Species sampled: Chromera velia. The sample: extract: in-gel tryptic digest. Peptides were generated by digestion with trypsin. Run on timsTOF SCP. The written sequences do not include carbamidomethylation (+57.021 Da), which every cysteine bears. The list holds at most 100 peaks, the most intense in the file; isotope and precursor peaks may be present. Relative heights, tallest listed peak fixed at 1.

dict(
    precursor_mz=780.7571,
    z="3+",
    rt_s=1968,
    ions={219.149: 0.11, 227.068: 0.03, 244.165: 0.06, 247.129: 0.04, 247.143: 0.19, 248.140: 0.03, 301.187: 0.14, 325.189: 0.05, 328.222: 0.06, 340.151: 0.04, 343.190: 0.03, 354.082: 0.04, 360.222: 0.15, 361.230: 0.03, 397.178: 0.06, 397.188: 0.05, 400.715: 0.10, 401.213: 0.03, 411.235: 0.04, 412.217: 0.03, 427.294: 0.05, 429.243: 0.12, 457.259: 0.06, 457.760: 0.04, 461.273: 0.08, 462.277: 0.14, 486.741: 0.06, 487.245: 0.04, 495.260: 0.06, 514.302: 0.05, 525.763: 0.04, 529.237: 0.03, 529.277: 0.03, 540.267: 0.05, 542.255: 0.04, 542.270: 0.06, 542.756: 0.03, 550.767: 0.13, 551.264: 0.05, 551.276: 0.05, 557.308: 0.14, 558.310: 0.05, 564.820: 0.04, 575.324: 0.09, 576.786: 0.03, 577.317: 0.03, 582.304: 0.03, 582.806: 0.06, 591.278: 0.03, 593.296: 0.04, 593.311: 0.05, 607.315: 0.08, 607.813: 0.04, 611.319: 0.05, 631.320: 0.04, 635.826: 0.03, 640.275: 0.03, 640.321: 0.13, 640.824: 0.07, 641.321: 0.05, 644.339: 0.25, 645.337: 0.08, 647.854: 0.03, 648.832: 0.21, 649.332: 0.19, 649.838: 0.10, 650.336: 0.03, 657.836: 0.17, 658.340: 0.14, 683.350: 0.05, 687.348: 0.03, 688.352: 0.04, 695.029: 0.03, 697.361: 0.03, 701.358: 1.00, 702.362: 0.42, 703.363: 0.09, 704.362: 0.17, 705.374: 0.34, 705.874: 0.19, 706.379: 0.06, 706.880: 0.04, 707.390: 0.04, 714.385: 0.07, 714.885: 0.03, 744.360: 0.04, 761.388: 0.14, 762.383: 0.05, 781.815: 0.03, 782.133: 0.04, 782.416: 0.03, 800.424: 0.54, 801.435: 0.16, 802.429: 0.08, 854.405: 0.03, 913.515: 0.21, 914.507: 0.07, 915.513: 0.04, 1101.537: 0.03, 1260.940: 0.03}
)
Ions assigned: 244.165 -> y_2, 301.187 -> y_3, 429.243 -> y_4, 557.308 -> y_5, 644.339 -> y_6, 701.358 -> y_7, 800.424 -> y_8, 400.715 -> y_8²⁺, 913.515 -> y_9, 457.259 -> y_9²⁺, 247.143 -> b_2, 360.222 -> b_3, 461.273 -> b_4, 575.324 -> b_5, 704.362 -> b_6, 761.388 -> b_7, 411.235 -> y_4-H2O, 412.217 -> y_4-NH3, 540.267 -> y_5-NH3, 683.350 -> y_7-H2O, 782.416 -> y_8-H2O, 687.348 -> b_6-NH3, 744.360 -> b_7-NH3, 219.149 -> a_2, 328.222 -> int LTI, 427.294 -> int TILV, 401.213 -> y_8²⁺+i, 457.760 -> y_9²⁺+i, 558.310 -> y_5+i, 645.337 -> y_6+i, 702.362 -> y_7+i, 703.363 -> y_7+2i
Candidate peptides:
* FVLTNEGPNQLTILVGSQQGPK (very high)
Formula: C104H170N28O33; Calculated mass: 2339.2485 Da; Share of listed intensity explained: 52%; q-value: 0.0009; Protein match: photosystem I (psaB, D9IXI4); Position in protein: 273-294